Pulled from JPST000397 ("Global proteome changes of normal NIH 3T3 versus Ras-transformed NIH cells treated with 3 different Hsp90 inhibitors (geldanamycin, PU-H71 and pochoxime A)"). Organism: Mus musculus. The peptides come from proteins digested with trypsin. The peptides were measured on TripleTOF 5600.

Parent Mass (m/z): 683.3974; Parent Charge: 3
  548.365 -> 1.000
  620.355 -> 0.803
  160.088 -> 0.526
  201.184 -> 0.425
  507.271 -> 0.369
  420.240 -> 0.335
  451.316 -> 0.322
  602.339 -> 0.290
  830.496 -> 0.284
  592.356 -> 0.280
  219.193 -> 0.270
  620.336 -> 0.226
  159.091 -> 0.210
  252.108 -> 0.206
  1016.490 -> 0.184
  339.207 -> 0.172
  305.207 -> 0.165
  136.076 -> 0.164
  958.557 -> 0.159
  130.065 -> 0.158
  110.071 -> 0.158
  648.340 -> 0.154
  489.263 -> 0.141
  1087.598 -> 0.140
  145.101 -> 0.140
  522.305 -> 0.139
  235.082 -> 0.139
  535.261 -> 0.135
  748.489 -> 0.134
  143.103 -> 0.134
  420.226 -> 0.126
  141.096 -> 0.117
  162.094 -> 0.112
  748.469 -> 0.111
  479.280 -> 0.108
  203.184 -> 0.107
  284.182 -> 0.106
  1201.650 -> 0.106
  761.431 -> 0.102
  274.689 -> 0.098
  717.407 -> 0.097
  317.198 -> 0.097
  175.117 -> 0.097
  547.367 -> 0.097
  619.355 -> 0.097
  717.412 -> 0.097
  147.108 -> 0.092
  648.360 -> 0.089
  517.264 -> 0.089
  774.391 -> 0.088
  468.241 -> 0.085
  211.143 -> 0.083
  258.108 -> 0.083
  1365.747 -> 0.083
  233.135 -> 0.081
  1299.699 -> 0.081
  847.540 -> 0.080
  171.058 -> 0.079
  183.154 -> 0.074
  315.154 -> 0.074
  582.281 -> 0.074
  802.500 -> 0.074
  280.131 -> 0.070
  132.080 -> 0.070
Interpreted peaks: 451.32 y1 +K[iTRAQ8plex] | 548.37 y2 +P | 274.69 y2^2 | 748.49 y4 +TV | 847.54 y5 +V | 420.24 b1 +[iTRAQ8plex]-D | 507.27 b2 +S | 620.36 b3 +L | 717.41 b4 +P | 830.50 b5 +L | 958.56 b6 +Q | 1087.60 b7 +E | 1201.65 b8 +N | 489.26 b2-18 | 602.34 b3-18 | 479.28 a2 | 592.36 a3 | 802.50 a5 | 211.14 int. LP | 258.11 int. QE
Call: [iTRAQ8plex]-DSLPLQENVTVPK[iTRAQ8plex], probability 0.99
Molecular formula: C77[13C]14H154N22[15N]2O28
Theoretical neutral mass: 2047.1775 Da
Matched intensity: 45%
Bonds covered: 11 of 12
Protein's organism: Mus musculus
Neutral mass: 2047.170 Da